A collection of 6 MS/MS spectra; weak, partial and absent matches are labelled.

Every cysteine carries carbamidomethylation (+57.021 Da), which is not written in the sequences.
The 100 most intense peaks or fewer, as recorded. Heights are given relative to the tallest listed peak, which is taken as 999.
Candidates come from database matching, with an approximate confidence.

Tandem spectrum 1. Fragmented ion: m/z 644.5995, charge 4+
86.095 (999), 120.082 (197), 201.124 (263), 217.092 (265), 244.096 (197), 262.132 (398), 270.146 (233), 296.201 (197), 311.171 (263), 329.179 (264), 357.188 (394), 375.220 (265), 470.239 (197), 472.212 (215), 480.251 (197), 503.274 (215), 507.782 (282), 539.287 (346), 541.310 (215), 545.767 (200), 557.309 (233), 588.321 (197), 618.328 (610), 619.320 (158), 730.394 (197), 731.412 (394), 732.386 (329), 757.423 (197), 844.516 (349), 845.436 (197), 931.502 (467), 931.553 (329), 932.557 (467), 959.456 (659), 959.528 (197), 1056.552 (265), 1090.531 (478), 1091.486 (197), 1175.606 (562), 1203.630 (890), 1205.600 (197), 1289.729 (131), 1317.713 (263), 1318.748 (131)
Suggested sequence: FNVNRVDNMIIQSISLLDQLDK
Certainty: 90%
Molecular formula: C112H187N31O36S; Theoretical neutral mass: 2574.3476 Da; Explained intensity: 36%; Protein: Nucleolar protein 56 (NOP56, O00567); Protein's organism: Homo sapiens; Neutral mass: 2574.369 Da
Peak labels:
- 86.095: imm(L/I)
- 959.456: b8
- 1090.531: b9
- 931.502: y8
- 357.188: b6-NH3++
- 375.220: y3
- 329.179: internal IQS
- 311.171: internal IQS-H2O
- 557.309: y10-H2O++
- 503.274: y4
- 545.767: b9++
- 120.082: imm(F)
- 730.394: b6
- 845.436: b7

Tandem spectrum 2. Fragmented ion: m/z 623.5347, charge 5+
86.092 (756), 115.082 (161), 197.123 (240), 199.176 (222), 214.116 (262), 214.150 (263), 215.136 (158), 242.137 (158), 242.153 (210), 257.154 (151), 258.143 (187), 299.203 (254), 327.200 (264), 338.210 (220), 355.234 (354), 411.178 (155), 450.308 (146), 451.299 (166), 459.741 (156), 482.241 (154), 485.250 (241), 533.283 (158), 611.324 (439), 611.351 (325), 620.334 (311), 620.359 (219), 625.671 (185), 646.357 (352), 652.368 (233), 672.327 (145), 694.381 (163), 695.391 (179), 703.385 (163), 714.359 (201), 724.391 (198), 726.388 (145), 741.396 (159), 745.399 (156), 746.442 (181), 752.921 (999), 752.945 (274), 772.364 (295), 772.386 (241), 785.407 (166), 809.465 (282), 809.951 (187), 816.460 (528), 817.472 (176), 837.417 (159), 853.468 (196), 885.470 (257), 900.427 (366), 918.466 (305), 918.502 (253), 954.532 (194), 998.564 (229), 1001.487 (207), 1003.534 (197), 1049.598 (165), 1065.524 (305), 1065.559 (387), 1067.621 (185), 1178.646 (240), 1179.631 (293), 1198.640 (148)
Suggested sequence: QLLLTADDRVNPCIGGVILFHETLYQK
Certainty: 90%
Molecular formula: C140H225N37O41S; Theoretical neutral mass: 3112.6379 Da; Explained intensity: 37%; Protein: Fructose-bisphosphate aldolase A (ALDOA, P04075); Protein's organism: Homo sapiens; Neutral mass: 3112.637 Da
Peak labels:
- 752.921: y13++
- 611.324: b11-H2O++
- 355.234: b3
- 646.357: y10++
- 620.334: b11++
- 918.466: y7
- 1065.524: y8
- 809.465: y14++
- 327.200: internal IGGV
- 485.250: internal DRVN
- 1178.646: y9
- 652.368: y5
- 338.210: b3-NH3
- 242.153: b2
- 724.391: y12++
- 258.143: y2-NH3
- 625.671: y16+++
- 451.299: b4-NH3
- 533.283: y8++
- 459.741: y7++
- 450.308: b4-H2O

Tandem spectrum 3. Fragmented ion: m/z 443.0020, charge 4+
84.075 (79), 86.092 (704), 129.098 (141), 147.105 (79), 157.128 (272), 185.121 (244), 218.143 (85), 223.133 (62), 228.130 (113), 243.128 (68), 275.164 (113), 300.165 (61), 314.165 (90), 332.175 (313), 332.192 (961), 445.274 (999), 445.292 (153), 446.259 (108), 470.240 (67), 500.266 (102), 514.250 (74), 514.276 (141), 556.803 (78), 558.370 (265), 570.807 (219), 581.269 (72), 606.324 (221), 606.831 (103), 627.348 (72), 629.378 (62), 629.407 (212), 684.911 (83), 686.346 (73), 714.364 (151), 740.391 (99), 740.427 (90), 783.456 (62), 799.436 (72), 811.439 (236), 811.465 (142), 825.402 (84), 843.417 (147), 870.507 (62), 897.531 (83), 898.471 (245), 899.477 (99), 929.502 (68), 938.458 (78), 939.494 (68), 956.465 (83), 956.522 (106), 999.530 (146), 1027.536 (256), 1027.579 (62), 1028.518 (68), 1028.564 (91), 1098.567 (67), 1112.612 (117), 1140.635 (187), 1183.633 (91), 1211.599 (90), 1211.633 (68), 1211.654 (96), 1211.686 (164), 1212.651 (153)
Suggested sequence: ALESPERPFLAILGGAK
Certainty: 90%
Molecular formula: C81H133N21O23; Theoretical neutral mass: 1767.9883 Da; Explained intensity: 36%; Protein: Phosphoglycerate kinase 1 (PGK1, P00558); Protein's organism: Homo sapiens; Neutral mass: 1767.979 Da
Peak labels:
- 445.274: y5
- 332.192: y4
- 558.370: y6
- 1027.536: b9
- 606.324: b11++
- 570.807: b10++
- 629.407: y7
- 999.530: a9
- 606.831: b11++ M+1
- 314.165: b3
- 684.911: y13++
- 1211.633: b11
- 470.240: internal SPER

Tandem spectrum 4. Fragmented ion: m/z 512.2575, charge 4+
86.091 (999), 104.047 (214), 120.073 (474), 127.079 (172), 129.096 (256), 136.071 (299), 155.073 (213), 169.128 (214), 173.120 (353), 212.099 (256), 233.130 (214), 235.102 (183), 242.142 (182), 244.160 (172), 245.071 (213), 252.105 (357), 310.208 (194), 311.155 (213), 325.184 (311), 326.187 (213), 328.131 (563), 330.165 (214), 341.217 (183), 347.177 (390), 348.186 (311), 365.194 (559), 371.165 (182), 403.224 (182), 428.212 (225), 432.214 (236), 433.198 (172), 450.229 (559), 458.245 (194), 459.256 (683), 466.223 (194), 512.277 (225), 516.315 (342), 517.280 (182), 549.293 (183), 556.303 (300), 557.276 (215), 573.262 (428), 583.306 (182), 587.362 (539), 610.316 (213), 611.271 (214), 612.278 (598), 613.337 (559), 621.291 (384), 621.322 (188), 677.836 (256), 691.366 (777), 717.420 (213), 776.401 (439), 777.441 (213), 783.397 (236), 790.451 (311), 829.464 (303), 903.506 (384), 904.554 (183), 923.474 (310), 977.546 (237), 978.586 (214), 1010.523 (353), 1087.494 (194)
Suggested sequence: SLEGADLPNLLFYGPPGTGK
Certainty: 90%
Molecular formula: C94H144N22O29; Theoretical neutral mass: 2045.0470 Da; Explained intensity: 19%; Protein: Replication factor C subunit 4 (RFC4, P35249); Protein's organism: Homo sapiens; Neutral mass: 2045.001 Da
Peak labels:
- 459.256: y5
- 613.337: y7
- 776.401: y8
- 573.262: b6
- 1010.523: b10
- 923.474: y9
- 556.303: y6
- 783.397: b8
- 512.277: parent++++
- 330.165: b3

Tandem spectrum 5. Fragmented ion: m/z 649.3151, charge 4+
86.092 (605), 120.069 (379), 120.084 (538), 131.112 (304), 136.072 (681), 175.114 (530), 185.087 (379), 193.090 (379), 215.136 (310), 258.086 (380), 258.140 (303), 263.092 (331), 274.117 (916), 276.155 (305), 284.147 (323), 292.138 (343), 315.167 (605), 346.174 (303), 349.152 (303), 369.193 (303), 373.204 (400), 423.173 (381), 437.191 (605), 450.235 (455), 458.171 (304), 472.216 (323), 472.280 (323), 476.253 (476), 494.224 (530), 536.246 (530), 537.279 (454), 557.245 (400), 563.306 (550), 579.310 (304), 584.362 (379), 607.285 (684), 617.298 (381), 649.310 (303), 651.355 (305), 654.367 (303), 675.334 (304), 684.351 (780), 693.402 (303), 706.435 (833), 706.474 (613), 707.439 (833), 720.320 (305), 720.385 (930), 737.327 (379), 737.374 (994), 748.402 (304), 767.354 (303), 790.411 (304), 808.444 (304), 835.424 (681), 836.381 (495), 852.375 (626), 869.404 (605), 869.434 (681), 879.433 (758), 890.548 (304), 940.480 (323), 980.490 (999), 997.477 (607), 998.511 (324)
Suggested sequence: LCYVALDFEQEM(ox)ATVASSSSLEK
Certainty: 90%
Molecular formula: C111H176N26O41S2; Theoretical neutral mass: 2593.1928 Da; Explained intensity: 25%; Protein: POTE ankyrin domain family member F (POTEF, A5A3E0); Protein's organism: Homo sapiens; Neutral mass: 2593.231 Da
Peak labels:
- 737.374: y7
- 720.385: b6
- 274.117: b2
- 607.285: b5
- 437.191: b3
- 563.306: y5
- 120.084: imm(F)
- 536.246: b4
- 423.173: internal CYV
- 276.155: y2
- 790.411: y8-H2O
- 258.140: y2-H2O
- 369.193: y7++
- 649.310: parent++++

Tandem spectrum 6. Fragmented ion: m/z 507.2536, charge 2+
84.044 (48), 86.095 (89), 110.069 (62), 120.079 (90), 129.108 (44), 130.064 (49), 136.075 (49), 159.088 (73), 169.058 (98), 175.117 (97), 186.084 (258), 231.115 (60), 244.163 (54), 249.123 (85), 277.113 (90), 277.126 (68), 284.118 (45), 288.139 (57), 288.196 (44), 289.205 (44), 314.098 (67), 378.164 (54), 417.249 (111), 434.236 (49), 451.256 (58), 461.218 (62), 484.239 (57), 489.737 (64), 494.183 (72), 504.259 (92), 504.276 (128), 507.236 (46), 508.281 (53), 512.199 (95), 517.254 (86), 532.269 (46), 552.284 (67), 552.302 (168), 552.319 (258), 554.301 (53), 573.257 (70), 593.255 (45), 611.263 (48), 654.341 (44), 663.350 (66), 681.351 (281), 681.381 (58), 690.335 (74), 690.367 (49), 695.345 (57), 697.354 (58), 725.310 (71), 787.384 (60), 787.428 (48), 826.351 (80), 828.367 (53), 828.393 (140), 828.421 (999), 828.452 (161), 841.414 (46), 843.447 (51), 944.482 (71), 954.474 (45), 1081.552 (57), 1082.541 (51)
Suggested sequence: GQFETYLR
Certainty: 75%
Alternative assignments: another sequence or form [25%]
Neutral mass: 1012.493 Da
Peak labels:
- 828.421: y6
- 681.351: y5
- 552.319: y4
- 186.084: b2
- 169.058: b2-NH3
- 175.117: y1
- 120.079: imm(F)
- 86.095: imm(L/I)
- 663.350: y5-H2O
- 451.256: y3
- 378.164: internal FET
- 136.075: imm(Y)
- 434.236: y3-NH3
- 84.044: imm(E-H2O)
- 288.196: y2

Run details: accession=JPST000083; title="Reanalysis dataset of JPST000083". Source organism: Homo sapiens. Deep proteome profiling of a human induced pluripotent stem cell line by single-shot LC-MS/MS on a two-meter monolithic silica C18 capillary column without prefractionation. there are no experimental groups. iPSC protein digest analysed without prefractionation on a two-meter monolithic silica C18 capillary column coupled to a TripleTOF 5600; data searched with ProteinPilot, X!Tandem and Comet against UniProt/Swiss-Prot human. Protease: trypsin. Recorded on TripleTOF 5600.